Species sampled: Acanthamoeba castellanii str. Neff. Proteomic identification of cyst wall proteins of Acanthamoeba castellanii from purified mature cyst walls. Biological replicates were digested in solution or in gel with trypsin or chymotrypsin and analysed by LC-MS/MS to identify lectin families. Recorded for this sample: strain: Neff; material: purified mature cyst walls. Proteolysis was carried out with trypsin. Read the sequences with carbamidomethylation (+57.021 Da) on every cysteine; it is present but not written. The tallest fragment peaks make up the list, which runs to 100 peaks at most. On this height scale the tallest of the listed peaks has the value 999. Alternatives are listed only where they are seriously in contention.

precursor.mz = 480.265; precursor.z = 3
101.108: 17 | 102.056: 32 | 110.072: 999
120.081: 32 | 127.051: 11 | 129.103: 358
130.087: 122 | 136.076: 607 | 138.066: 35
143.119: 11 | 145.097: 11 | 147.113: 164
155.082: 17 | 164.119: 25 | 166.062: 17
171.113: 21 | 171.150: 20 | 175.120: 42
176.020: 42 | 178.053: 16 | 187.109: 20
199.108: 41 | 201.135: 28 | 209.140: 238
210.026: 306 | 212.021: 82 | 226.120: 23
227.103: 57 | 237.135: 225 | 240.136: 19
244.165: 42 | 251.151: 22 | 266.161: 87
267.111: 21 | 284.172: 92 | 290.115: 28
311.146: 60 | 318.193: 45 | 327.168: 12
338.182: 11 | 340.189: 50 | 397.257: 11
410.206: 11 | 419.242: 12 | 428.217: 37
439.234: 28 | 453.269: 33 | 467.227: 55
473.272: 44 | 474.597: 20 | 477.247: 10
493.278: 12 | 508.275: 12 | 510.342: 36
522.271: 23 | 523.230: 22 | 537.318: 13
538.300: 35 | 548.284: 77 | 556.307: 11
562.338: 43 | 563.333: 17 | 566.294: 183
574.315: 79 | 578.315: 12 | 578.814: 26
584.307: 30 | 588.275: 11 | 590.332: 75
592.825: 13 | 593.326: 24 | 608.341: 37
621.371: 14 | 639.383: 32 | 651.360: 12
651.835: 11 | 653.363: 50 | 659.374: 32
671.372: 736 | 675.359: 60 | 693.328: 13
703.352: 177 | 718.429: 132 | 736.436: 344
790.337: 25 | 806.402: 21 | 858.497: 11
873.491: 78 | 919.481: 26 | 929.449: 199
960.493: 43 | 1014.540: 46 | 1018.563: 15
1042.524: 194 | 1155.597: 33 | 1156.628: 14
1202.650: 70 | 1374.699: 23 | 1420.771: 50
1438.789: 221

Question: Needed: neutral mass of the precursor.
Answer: 1437.773 Da. Working: subtract the proton mass 1.00728 from the m/z, then multiply by 3.

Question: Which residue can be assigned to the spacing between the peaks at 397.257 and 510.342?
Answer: The separation is 113.085, consistent with leucine or isoleucine (L/I) at residue mass 113.084.

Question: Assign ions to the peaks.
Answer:
| m/z | ion |
|---|---|
| 110.072 | imm(H) |
| 129.103 | y1-H2O |
| 736.436 | y6 |
| 209.140 | a2 |
| 237.135 | b2 |
| 1438.789 | prec |
| 929.449 | b8 |
| 1042.524 | b9 |
| 566.294 | b5 |
| 703.352 | b6 |
| 147.113 | y1 |
| 718.429 | y6-H2O |
| 130.087 | y1-NH3 |
| 284.172 | y2 |
| 266.161 | y2-H2O |
| 873.491 | y7 |
| 548.284 | b5-H2O |
| 590.332 | int PEIIH |
| 1202.650 | y10 |
| 675.359 | a6 |
| 227.103 | int PE |
| 467.227 | int VTEH |
| 340.189 | int PEI |
| 1014.540 | a9 |
| 318.193 | b3-H2O |
| 199.108 | int PE-CO |
| 510.342 | y4 |
| 538.300 | a5 |
| 453.269 | int PEII |
| 639.383 | y5 |
| 102.056 | imm(E) |
| 251.151 | int IH |
| 267.111 | int EH |
| 101.108 | imm(K) |
| 621.371 | y5-H2O |
| 592.825 | y10-H2O++ |
| 651.360 | y11++ |
| 493.278 | int EIIH |
| 419.242 | b4-H2O |
| 578.315 | b10++ |
| 397.257 | y3 |
| 477.247 | int HPEI |

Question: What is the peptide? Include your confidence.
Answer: {"HVVTEHPEIIHK": 0.99}